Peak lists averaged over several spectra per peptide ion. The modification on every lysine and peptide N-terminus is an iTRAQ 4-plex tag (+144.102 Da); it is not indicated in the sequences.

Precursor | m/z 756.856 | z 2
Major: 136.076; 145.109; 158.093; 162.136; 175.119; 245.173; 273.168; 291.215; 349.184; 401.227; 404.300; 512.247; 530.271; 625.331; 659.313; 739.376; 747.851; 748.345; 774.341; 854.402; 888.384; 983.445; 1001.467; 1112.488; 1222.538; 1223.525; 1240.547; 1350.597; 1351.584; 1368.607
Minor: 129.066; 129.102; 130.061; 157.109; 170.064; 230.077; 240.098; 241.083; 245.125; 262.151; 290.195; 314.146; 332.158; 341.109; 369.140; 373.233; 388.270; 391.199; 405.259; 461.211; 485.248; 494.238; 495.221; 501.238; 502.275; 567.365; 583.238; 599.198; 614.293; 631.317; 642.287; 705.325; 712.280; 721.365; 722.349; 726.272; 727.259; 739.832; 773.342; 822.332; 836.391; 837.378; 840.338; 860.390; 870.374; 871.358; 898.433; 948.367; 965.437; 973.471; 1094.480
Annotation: 175.119 y1; 262.151 y2; 349.184 y3; 512.247 y4; 625.331 y5; 739.376 y6; 854.402 y7; 983.445 y8; 1112.488 y9; 1240.547 y10; 273.168 b1; 401.227 b2; 530.271 b3; 659.313 b4; 774.341 b5; 888.384 b6; 1001.467 b7; 157.109 y1-H2O; 158.093 y1-NH3; 245.125 y2-NH3; 332.158 y3-NH3; 494.238 y4-H2O; 495.221 y4-NH3; 721.365 y6-H2O; 722.349 y6-NH3; 836.391 y7-H2O; 837.378 y7-NH3; 965.437 y8-H2O; 1094.480 y9-H2O; 1222.538 y10-H2O; 1223.525 y10-NH3; 642.287 b4-NH3; 870.374 b6-H2O; 871.358 b6-NH3; 245.173 a1; 373.233 a2; 502.275 a3; 631.317 a4; 860.390 a6; 973.471 a7; 747.851 precursor-H2O++; 748.345 precursor-NH3++; 230.077 internal-DN; 391.199 internal-NLY; 136.076 imm(Y); 145.109 intact tag
Rank 1: QQEEDNLYSSR, probability 99%
Mods: only the fixed ones

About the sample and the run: Source organism: Plasmodium falciparum. Fragmented by HCD.